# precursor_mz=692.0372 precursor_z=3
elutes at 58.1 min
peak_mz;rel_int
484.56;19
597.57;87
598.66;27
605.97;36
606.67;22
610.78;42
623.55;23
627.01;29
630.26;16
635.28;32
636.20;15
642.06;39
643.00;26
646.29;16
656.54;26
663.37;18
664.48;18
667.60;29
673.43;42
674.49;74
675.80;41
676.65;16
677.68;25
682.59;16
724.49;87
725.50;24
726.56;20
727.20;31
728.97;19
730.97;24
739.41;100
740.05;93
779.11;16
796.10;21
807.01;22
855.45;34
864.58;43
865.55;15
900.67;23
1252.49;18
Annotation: y7 (724.49), y8 +M (855.45), y11++ +LNQ (605.97), y14++ +PGI (739.41), y15++ +L (796.10), b4 (484.56), b5 +L (597.57), b8 +PGI (864.58), b11++ +LNQ (610.78), b12++ +M (675.80), b5 isotope (598.66), y7 isotope (725.50), b8 isotope (865.55)
Rank 1: IQELLPGILNQMGPDSLVH (confidence 90%)
PTMs: none | Calculated mass: 2073.0929 Da | Share of listed intensity explained: 44% | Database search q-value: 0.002 | From protein: Nascent polypeptide-associated complex subunit beta (CHLRE_03g213537v5, A8JBX6) | Organism: Chlamydomonas reinhardtii | Specificity: one end was not made by the enzyme | Residues whose order the peaks leave open: I1-L4, P6-I8, L9-Q11, G13-H19

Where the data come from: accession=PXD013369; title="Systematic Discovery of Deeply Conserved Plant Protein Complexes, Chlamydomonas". The biological material was derived from Chlamydomonas reinhardtii. Co-fractionation mass spectrometry (CF-MS) of Chlamydomonas reinhardtii native protein extracts, used to find conserved plant protein complexes. Whole-organism extract of strain UTEX 90 was separated by size exclusion and by ion exchange chromatography. An attempted nuclear extract of the cell-wall-less strain UTEX 2337 was separated by size exclusion. Each fraction was analysed by LC-MS/MS. Cleavage enzyme: trypsin. Fragmentation by CID. MS2 resolution: low (0.5 m/z tolerance).